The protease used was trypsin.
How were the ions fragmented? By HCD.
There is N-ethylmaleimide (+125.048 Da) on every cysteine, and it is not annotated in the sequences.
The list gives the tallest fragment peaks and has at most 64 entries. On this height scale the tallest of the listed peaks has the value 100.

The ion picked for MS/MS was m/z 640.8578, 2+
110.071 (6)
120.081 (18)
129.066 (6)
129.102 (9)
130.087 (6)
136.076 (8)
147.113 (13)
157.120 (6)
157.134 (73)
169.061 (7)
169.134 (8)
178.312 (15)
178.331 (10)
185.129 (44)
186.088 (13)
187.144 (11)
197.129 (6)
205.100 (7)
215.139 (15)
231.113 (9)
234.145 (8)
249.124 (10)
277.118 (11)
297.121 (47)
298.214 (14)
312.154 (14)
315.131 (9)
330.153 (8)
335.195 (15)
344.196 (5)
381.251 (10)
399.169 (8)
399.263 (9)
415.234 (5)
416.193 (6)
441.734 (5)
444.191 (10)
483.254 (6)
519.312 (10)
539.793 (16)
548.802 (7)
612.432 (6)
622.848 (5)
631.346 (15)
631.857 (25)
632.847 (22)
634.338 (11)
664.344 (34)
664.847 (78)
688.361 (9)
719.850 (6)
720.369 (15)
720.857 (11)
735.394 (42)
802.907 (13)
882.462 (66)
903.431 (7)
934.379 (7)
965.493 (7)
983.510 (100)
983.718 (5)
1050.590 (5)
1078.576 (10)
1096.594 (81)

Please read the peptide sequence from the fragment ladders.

The neutral mass is 1279.701 Da for the 2+ precursor at m/z 640.8578.

Take water plus a proton (19.018) as the start and read the y series from the C-terminus:
y1 147.113: +128.095 = K
y2 234.145: +87.032 = S
y3 335.195: +101.050 = T
y5 519.312: +184.117 = possibly A + L/I
y6 634.338: +115.026 = D
y7 735.394: +101.056 = T
y8 882.462: +147.068 = F
y9 983.510: +101.048 = T
y10 1096.594: +113.084 = L/I
Step from the last y ion to MH+: 184.11 = possibly A + L/I

The b series goes from the N-terminus, and its starting value is a proton (1.007):
b2 185.129: +184.122 = possibly A + L/I
b3 298.214: +113.085 = L/I
b4 399.263: +101.049 = T

Reading, N- to C-terminus: [gap 184.122]LTFTD[gap 184.117]TSK (unresolved stretches are given as masses). Read L as L or I.

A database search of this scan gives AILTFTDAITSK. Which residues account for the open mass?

184.122: AI, 184.121 by calculation
184.117: AI, 184.121 by calculation
Calculated mass 1279.702 Da; observed 1279.701 Da.

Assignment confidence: almost certain, 99%
Peak assignments: 147.113 (y1 +K), 234.145 (y2 +S), 335.195 (y3 +T), 519.312 (y5 +AI), 634.338 (y6 +D), 735.394 (y7 +T), 882.462 (y8 +F), 441.734 (y8^2+), 983.510 (y9 +T), 1096.594 (y10 +L), 548.802 (y10^2+), 185.129 (b2 +AI), 298.214 (b3 +L), 399.263 (b4 +T), 129.102 (y1-H2O), 130.087 (y1-NH3), 965.493 (y9-H2O), 483.254 (y9-H2O^2+), 1078.576 (y10-H2O), 539.793 (y10-H2O^2+), 381.251 (b4-H2O), 157.134 (a2), 631.857 (precursor-H2O^2+), 187.144 (internal LT-CO), 197.129 (internal LT-H2O), 215.139 (internal LT), 231.113 (internal TF-H2O), 249.124 (internal TF), 120.081 (imm F)